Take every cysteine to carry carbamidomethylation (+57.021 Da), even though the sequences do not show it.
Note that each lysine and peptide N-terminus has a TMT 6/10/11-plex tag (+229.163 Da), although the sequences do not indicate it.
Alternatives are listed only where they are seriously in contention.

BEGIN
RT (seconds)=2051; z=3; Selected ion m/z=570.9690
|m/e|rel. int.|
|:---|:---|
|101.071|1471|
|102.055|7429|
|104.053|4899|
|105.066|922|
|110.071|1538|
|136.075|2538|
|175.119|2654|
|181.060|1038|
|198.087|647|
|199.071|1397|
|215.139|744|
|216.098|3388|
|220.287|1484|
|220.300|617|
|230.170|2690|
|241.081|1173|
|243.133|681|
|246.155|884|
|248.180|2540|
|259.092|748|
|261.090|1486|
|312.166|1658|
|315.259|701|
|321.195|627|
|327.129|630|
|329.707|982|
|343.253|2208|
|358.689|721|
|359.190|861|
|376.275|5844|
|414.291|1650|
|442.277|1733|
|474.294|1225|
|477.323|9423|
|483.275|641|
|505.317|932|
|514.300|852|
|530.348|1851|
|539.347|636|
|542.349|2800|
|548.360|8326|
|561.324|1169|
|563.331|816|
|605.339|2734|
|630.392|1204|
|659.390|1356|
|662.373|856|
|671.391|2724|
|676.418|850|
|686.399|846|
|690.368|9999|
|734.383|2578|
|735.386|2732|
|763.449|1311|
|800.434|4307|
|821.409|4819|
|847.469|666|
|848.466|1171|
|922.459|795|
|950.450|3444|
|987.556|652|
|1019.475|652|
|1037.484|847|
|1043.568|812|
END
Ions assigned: 101.071 [imm. Q]; 102.055 [imm. E]; 104.053 [imm. M]; 136.075 [imm. Y]; 175.119 [y1]; 230.170 [intact tag]; 246.155 [y2]; 315.259 [a1]; 343.253 [b1]; 414.291 [b2]; 442.277 [y4-CH4SO]; 542.349 [b3]; 605.339 [y5-CH4SO]; 671.391 [b4]; 734.383 [y6-CH4SO]; 800.434 [b5]; 847.469 [y7-CH4SO]
Plausible peptides: {"IAQEEIEYLM[+15.9949]AR": 0.99}
Formula: C72[13C]4H124N17[15N]O24S | Precursor mass error: -0.5 ppm | Measured neutral mass: 1709.885 Da | Stretches of unproven order: I6-M10

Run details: Sample species: Oceanidesulfovibrio marinus. Digestion enzyme: trypsin. The measurements used Q Exactive Plus as the mass spectrometer and HCD for fragmentation.